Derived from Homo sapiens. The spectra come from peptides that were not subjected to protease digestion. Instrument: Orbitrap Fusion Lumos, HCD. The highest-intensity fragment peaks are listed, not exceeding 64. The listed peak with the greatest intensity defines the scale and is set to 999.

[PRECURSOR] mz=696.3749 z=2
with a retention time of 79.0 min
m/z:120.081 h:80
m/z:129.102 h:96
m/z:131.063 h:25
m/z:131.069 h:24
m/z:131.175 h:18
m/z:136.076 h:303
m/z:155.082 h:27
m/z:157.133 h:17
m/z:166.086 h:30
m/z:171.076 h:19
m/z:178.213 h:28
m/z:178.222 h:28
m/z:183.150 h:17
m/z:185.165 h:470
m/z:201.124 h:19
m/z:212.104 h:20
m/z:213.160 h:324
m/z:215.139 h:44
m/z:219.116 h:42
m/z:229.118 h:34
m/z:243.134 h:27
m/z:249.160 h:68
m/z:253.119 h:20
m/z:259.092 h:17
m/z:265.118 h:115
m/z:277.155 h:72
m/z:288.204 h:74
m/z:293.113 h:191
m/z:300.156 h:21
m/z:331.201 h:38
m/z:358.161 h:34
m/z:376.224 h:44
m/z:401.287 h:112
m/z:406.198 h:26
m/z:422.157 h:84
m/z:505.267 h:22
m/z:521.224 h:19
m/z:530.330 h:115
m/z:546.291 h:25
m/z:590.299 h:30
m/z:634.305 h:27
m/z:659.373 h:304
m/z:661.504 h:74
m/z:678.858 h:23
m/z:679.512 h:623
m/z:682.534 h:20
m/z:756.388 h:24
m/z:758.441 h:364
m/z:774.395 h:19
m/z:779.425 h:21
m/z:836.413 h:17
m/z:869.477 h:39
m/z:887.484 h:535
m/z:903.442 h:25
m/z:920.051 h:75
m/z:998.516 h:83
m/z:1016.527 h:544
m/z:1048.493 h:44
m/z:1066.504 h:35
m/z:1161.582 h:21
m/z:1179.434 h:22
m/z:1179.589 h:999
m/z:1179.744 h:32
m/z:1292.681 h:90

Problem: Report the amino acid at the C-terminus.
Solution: Leucine or isoleucine, i.e. L/I.

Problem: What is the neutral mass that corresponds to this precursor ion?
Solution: With 1.00728 as the proton mass, (m/z − 1.00728) × 2 = 1390.735 Da.

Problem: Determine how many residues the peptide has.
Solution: It contains 11 residues.

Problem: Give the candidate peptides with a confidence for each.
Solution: VLYEEVEELRL [high]

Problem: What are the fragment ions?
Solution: 136.076 immonium Y, 185.165 a2, 201.124 internal EV-CO, 213.160 b2, 215.139 internal EL-CO, 229.118 internal EV, 243.134 internal EL, 249.160 internal LY-CO, 259.092 internal EE, 265.118 internal YE-CO, 277.155 internal LY, 288.204 y2, 293.113 internal YE, 358.161 internal EEV, 376.224 b3, 401.287 y3, 406.198 internal LYE, 422.157 internal YEE, 505.267 b4, 521.224 internal YEEV, 530.330 y4, 590.299 y9^2, 634.305 b5, 659.373 y5, 758.441 y6, 869.477 y7-H2O, 887.484 y7, 998.516 y8-H2O, 1016.527 y8, 1161.582 y9-H2O, 1179.589 y9, 1292.681 y10

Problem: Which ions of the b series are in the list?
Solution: b2, b3, b4 and b5.

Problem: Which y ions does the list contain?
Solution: y2, y3, y4, y5, y6, y7, y8, y9 and y10.

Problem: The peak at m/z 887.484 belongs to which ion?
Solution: m/z 887.484 represents y7, namely the last 7 residues (EVEELRL), charge 1+.

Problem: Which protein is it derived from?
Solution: FRAS1-related extracellular matrix protein 2 (FREM2, Q5SZK8), residues 2207 to 2217.